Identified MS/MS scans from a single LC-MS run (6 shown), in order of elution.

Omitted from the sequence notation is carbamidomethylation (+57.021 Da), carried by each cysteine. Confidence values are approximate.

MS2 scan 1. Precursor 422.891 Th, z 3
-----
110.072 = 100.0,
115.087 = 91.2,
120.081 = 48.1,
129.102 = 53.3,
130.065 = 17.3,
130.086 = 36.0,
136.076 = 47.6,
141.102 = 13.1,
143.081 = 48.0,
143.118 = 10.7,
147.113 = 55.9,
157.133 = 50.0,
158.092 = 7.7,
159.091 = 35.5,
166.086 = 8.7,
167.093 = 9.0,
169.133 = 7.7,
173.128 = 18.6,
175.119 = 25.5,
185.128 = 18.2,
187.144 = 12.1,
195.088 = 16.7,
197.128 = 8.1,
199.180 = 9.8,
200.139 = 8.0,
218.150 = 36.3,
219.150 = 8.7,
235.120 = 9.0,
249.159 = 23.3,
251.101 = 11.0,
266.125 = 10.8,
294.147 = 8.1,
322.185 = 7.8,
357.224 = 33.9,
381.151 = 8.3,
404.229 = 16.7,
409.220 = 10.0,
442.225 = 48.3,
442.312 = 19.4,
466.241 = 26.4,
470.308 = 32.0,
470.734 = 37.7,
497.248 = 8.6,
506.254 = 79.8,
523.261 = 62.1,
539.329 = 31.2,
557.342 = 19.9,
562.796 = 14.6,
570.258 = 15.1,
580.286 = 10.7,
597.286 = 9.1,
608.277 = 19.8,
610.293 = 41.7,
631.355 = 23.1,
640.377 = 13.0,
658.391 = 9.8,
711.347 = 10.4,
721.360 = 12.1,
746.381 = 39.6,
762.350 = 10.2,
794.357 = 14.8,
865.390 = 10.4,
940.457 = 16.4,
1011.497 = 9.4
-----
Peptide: AAIAGHDGGIWAK
Chance of being right: 0.99
Molecular formula: C57H87N17O16
From protein: Profilin (AaeL_AAEL013353, A6KW70)
Order not fixed by the main ion series: G8-I10
Annotated peaks: {"110.072": "Imm-H", "115.087": "a2", "129.102": "y1-H2O", "130.086": "y1-NH3", "143.081": "b2", "147.113": "y1", "157.133": "internal-AI-CO", "159.091": "Imm-W", "167.093": "internal-GH-CO", "185.128": "internal-AI", "195.088": "internal-GH", "200.139": "y2-H2O", "218.150": "y2", "266.125": "internal-AGH", "381.151": "internal-AGHD", "404.229": "y3", "442.225": "y8++", "470.734": "y9++", "497.248": "y10-H2O++", "506.254": "y10++", "562.796": "y11++", "631.355": "y6", "746.381": "y7", "940.457": "y9", "1011.497": "y10"}

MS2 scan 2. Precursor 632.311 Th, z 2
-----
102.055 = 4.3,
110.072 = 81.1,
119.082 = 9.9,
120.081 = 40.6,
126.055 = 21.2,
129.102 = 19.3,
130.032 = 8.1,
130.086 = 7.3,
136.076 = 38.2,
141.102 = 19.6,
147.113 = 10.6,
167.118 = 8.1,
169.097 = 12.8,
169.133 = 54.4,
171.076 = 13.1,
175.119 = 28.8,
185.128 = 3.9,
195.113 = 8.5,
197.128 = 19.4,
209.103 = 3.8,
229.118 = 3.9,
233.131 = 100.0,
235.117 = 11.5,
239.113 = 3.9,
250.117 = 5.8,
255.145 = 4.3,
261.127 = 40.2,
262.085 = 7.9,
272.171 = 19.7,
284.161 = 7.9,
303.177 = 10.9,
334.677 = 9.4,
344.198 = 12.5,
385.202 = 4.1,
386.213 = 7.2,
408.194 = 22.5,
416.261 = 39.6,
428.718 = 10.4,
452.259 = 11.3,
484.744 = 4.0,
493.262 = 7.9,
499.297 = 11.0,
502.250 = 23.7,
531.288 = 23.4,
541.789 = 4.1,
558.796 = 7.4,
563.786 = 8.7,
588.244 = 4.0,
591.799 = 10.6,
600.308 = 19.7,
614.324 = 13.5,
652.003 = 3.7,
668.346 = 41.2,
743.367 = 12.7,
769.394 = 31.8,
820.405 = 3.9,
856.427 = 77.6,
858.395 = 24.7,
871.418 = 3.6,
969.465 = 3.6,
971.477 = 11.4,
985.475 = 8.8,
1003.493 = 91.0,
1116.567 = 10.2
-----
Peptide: M[Oxidation]LFSTHDLQR
Chance of being right: 0.99
Molecular formula: C54H86N16O17S
From protein: AAEL008829-PA (AaeL_AAEL008829, A0A1S4FKP5)
Order not fixed by the main ion series: none
Annotated peaks: {"110.072": "Imm-H", "120.081": "Imm-F", "175.119": "y1", "197.128": "b2-CH4SO", "229.118": "internal-DL", "233.131": "a2", "239.113": "internal-TH", "261.127": "b2", "303.177": "y2", "334.677": "y5++", "344.198": "b3-CH4SO", "385.202": "y6++", "408.194": "b3", "416.261": "y3", "428.718": "y7++", "502.250": "y8++", "531.288": "y4", "558.796": "y9++", "600.308": "precursor-CH4SO++", "668.346": "y5", "769.394": "y6", "856.427": "y7", "985.475": "y8-H2O", "1003.493": "y8"}

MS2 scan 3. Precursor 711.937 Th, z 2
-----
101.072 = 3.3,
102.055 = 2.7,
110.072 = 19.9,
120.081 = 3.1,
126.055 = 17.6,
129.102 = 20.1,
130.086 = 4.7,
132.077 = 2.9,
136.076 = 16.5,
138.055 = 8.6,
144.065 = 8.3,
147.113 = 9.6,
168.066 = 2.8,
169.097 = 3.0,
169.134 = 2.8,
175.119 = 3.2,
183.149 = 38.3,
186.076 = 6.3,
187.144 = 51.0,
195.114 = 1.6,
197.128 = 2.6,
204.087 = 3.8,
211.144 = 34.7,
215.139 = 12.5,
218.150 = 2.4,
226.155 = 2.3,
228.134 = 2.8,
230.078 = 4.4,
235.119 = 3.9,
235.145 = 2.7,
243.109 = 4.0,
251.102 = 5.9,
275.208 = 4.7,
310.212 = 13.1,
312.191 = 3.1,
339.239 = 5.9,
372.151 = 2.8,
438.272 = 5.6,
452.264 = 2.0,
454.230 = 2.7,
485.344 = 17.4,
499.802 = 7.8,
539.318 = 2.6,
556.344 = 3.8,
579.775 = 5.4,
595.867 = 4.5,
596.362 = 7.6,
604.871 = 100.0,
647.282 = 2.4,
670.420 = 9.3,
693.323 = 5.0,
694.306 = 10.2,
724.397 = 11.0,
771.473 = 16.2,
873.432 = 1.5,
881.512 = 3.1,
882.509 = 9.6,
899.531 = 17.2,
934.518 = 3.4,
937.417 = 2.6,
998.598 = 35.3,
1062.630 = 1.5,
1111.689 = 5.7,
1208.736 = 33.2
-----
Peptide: TIPIVQTGQPLKK
Chance of being right: 0.99
Molecular formula: C65H115N17O18
From protein: AAEL013338-PA (AaeL_AAEL013338, A0A1S4FYR5)
Order not fixed by the main ion series: T1-I2, G8-Q9, P10-L11
Annotated peaks: {"101.072": "Imm-Q", "129.102": "y1-H2O", "130.086": "y1-NH3", "147.113": "y1", "183.149": "internal-IP-CO", "187.144": "a2", "197.128": "b2-H2O", "211.144": "internal-IP", "215.139": "b2", "228.134": "internal-VQ", "275.208": "y2", "310.212": "internal-PIV", "312.191": "b3", "339.239": "internal-PLK", "438.272": "internal-PIVQ", "485.344": "y4", "499.802": "y9++", "539.318": "internal-PIVQT", "556.344": "y10++", "595.867": "y11-H2O++", "596.362": "y11-NH3++", "604.871": "y11++", "670.420": "y6", "771.473": "y7", "881.512": "y8-H2O", "882.509": "y8-NH3", "899.531": "y8", "998.598": "y9", "1111.689": "y10", "1208.736": "y11"}

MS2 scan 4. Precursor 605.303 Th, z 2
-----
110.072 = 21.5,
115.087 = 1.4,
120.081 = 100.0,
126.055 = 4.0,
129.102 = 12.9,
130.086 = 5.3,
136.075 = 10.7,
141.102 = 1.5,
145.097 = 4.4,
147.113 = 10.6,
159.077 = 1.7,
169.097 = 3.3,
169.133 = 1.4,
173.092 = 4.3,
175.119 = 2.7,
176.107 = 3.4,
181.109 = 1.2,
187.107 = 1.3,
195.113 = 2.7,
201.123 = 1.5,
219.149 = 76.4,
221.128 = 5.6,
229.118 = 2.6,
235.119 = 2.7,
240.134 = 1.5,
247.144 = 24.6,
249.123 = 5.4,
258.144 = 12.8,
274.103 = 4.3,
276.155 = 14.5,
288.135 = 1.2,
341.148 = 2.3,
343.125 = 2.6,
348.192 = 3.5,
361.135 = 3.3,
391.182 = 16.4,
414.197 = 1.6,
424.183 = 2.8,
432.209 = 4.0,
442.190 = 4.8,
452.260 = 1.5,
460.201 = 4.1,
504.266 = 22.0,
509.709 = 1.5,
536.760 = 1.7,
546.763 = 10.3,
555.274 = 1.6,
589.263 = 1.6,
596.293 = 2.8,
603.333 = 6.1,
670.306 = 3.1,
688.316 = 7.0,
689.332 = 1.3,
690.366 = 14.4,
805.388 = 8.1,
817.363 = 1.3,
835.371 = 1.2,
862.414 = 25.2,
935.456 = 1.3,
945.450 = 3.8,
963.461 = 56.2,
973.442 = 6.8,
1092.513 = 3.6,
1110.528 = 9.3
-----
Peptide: VFTGDSVLDEK
Chance of being right: 0.99
Molecular formula: C53H84N12O20
Order not fixed by the main ion series: none
Annotated peaks: {"120.081": "Imm-F", "129.102": "y1-H2O", "130.086": "y1-NH3", "147.113": "y1", "159.077": "internal-TG", "169.097": "internal-SV-H2O", "187.107": "internal-SV", "201.123": "internal-LD-CO", "219.149": "a2", "221.128": "internal-FT-CO", "229.118": "internal-LD", "247.144": "b2", "249.123": "internal-FT", "258.144": "y2-H2O", "274.103": "internal-TGD", "276.155": "y2", "348.192": "b3", "361.135": "internal-TGDS", "391.182": "y3", "504.266": "y4", "546.763": "y10-H2O++", "589.263": "b6-H2O", "596.293": "precursor-H2O++", "603.333": "y5", "690.366": "y6", "805.388": "y7", "862.414": "y8", "945.450": "y9-H2O", "963.461": "y9", "1092.513": "y10-H2O", "1110.528": "y10"}

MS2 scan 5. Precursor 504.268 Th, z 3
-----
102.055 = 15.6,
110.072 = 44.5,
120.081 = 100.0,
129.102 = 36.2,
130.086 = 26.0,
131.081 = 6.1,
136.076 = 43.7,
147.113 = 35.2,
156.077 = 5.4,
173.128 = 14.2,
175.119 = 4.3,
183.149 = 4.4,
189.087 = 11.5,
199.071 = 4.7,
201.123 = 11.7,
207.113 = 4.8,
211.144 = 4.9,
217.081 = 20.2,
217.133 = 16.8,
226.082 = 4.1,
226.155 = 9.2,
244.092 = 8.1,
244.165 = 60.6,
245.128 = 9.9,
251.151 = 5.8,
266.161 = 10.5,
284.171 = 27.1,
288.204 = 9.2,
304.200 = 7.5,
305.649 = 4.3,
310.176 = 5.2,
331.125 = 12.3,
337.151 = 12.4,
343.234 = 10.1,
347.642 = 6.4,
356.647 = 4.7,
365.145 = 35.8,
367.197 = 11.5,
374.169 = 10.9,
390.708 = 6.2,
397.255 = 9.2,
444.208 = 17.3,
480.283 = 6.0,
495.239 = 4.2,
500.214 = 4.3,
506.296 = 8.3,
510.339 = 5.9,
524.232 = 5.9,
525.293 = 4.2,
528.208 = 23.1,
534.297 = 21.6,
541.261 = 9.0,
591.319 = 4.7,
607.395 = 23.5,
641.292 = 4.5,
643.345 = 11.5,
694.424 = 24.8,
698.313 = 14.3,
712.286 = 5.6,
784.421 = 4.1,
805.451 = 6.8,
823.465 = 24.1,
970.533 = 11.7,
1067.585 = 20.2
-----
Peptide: ISENPFESPLLHK
Chance of being right: 0.99
Molecular formula: C69H107N17O21
From protein: AAEL011808-PA (AaeL_AAEL011808, Q16P01)
Order not fixed by the main ion series: I1-S2
Annotated peaks: {"102.055": "Imm-E", "110.072": "Imm-H", "120.081": "Imm-F", "129.102": "y1-H2O", "130.086": "y1-NH3", "147.113": "y1", "173.128": "a2", "183.149": "internal-PL-CO", "189.087": "internal-SE-CO", "199.071": "internal-SE-H2O", "201.123": "b2", "211.144": "internal-PL", "217.081": "internal-SE", "217.133": "internal-PF-CO", "226.082": "internal-EN-H2O", "244.092": "internal-EN", "245.128": "internal-PF", "251.151": "internal-LH", "266.161": "y2-H2O", "284.171": "y2", "304.200": "y5++", "331.125": "internal-SEN", "374.169": "internal-PFE", "397.255": "y3", "444.208": "b4", "510.339": "y4", "524.232": "b5-NH3", "525.293": "y9-H2O++", "534.297": "y9++", "541.261": "b5", "591.319": "y10++", "607.395": "y5", "694.424": "y6", "805.451": "y7-H2O", "823.465": "y7", "970.533": "y8", "1067.585": "y9"}

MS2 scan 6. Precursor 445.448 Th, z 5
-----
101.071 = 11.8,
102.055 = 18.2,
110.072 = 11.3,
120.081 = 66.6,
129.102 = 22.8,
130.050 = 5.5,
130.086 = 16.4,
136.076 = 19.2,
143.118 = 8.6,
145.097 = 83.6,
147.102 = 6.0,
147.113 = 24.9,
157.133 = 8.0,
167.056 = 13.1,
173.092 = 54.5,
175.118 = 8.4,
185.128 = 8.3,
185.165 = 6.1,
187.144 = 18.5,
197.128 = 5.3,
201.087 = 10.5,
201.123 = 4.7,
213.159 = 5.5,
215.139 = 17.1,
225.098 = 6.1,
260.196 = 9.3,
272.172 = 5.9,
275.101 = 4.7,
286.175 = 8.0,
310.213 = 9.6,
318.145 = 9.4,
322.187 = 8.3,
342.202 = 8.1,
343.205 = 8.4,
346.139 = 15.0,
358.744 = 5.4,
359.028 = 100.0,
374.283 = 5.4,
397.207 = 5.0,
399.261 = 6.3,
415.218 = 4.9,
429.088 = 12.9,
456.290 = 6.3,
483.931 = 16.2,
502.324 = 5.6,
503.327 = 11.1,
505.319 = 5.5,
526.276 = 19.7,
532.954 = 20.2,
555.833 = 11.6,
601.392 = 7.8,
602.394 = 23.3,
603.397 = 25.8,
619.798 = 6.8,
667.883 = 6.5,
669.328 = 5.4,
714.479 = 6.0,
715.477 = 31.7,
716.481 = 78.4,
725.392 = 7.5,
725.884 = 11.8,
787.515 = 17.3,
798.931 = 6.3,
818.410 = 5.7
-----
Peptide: LTIAEVFDSHTGKPRPDVLK
Chance of being right: 0.99
Molecular formula: C100H163N27O30
Order not fixed by the main ion series: L1-T2, I3-A4, E5-V6, S9-H10, T11-R15, P16-V18
Annotated peaks: {"102.055": "Imm-E", "110.072": "Imm-H", "120.081": "Imm-F", "129.102": "y1-H2O", "130.086": "y1-NH3", "147.113": "y1", "187.144": "a2", "197.128": "b2-H2O", "215.139": "b2", "260.196": "y2", "286.175": "y5++", "310.213": "b3-H2O", "399.261": "b4", "415.218": "internal-TIAE", "483.931": "y13+++", "532.954": "y14+++", "555.833": "y10++", "667.883": "y12++", "725.392": "y13++", "798.931": "y14++"}

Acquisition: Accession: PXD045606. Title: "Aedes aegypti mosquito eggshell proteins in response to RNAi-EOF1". The sample is from Aedes aegypti aegypti. Enzymatic digestion was performed using trypsin. Instrument of acquisition: Q Exactive Plus.